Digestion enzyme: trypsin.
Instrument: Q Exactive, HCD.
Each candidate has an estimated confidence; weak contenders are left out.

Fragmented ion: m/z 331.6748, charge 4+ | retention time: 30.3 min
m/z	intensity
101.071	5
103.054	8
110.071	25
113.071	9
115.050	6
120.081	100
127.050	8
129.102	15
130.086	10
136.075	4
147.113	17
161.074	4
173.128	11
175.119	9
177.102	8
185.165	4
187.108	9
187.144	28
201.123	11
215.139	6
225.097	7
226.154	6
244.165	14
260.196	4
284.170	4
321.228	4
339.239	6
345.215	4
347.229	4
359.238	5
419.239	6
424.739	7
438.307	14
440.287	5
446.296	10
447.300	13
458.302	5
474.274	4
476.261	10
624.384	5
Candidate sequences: {"FGGDVSHLNLHK": "90%"}
Modified residues: none; Formula: C59H90N18O17; Measured neutral mass: 1322.670 Da
Assignments: H immonium (110.07), internal GG (115.05), F immonium (120.08), y1-H2O (129.10), y1-NH3 (130.09), y1 (147.11), a2 (177.10), internal VS (187.11), internal SH (225.10), y2 (284.17), y7++ (424.74), y8++ (474.27), y5 (624.38)